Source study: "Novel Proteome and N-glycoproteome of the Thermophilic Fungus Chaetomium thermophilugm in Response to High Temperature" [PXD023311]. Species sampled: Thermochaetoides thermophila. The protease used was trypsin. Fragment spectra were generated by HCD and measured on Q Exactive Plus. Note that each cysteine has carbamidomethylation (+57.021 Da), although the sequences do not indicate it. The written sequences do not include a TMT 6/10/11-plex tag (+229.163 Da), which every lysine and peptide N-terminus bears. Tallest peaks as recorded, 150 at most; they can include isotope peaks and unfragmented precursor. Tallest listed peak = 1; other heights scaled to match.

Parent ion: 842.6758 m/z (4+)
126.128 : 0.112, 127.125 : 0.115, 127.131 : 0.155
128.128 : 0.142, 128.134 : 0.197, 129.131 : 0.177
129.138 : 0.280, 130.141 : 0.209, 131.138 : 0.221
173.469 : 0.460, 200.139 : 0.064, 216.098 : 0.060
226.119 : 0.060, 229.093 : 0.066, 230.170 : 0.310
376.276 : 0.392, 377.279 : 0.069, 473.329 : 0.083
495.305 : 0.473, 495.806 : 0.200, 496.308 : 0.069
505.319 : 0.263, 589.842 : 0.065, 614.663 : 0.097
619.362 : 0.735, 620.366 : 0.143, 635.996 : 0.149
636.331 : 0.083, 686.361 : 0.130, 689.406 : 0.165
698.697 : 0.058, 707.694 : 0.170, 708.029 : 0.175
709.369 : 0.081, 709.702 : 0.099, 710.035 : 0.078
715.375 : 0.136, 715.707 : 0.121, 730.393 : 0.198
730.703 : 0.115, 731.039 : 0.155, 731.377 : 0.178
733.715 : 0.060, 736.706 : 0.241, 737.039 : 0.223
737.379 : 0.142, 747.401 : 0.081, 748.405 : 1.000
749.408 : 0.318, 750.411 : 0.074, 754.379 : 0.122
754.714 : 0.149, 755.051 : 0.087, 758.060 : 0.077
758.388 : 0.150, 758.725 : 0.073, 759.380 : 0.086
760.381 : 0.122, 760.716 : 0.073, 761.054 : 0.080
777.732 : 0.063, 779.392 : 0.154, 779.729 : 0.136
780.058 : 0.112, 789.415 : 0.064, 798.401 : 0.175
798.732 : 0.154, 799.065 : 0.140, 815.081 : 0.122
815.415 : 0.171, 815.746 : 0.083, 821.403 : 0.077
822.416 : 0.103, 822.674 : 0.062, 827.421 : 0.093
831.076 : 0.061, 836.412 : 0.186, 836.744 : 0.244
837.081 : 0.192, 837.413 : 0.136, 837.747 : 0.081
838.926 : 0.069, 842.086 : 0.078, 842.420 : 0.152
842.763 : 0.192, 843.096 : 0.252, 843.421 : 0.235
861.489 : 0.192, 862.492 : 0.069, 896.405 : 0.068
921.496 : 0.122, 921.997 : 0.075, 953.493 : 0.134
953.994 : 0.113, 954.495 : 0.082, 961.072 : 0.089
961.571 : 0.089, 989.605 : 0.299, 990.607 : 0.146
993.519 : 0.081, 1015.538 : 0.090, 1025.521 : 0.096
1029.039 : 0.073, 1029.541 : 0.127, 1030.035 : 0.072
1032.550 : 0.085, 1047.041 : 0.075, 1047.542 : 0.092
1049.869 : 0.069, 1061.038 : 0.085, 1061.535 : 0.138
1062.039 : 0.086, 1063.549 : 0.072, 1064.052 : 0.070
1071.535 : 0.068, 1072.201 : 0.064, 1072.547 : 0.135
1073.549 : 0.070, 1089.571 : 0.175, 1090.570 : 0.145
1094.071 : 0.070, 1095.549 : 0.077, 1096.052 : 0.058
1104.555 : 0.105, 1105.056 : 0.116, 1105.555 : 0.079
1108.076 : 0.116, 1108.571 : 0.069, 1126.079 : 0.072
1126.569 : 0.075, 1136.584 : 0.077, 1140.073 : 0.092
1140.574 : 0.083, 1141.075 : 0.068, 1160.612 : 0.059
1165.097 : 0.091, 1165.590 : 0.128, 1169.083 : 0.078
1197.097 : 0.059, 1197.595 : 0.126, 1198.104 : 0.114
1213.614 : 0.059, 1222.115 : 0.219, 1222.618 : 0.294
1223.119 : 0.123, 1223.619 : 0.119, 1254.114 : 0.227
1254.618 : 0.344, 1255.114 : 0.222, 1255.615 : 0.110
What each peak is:
126.13: reporter ion
127.13: reporter ion
127.13: reporter ion
128.13: reporter ion
128.13: reporter ion
129.13: reporter ion
129.14: reporter ion
130.14: reporter ion
131.14: reporter ion
216.10: int SGA
229.09: int GGN
230.17: whole tag
376.28: y1
377.28: y1+i
495.31: b5^2
495.81: b5^2+i
496.31: b5^2+2i
505.32: y2
619.36: y3
620.37: y3+i
636.00: b14^3
636.33: b14^3+i
707.69: b17^3
708.03: b17^3+i
730.39: y4-H2O
736.71: b18^3
737.04: b18^3+i
737.38: b18^3+2i
748.41: y4
749.41: y4+i
750.41: y4+2i
760.38: b19^3
760.72: b19^3+i
761.05: b19^3+2i
779.39: b20^3
779.73: b20^3+i
780.06: b20^3+2i
798.40: b21^3
798.73: b21^3+i
799.07: b21^3+2i
836.41: b22^3
836.74: b22^3+i
837.08: b22^3+2i
837.41: b22^3+3i
861.49: y5
862.49: y5+i
953.49: b14^2
953.99: b14^2+i
954.50: b14^2+2i
989.61: b5
990.61: b5+i
1025.52: b16^2
1032.55: y7
1061.04: b17^2
1061.54: b17^2+i
1062.04: b17^2+2i
1089.57: y8
1090.57: y8+i
1095.55: b18-H2O^2
1096.05: b18-H2O^2+i
1104.56: b18^2
1105.06: b18^2+i
1105.56: b18^2+2i
1140.07: b19^2
1140.57: b19^2+i
1141.08: b19^2+2i
1160.61: y9
1197.10: b21^2
1197.60: b21^2+i
1198.10: b21^2+2i
1254.11: b22^2
1254.62: b22^2+i
1255.11: b22^2+2i
1255.62: b22^2+3i
Suggested sequence: KTSVN[Deamidated]GSRPAM[Oxidation]EGDSGASAGGNIENEK 0.99
Modifications: deamidation on N5 and oxidation on M11; Calculated mass: 3366.6930 Da; Error: -5.6 ppm; Source protein: RNA polymerase II holoenzyme cyclin-like subunit (CTHT_0054800, G0SBU3); Residues: 435-461; Organism: Chaetomium thermophilum; Order not shown by the fragments: K1-N5, G6-D14, S15-G16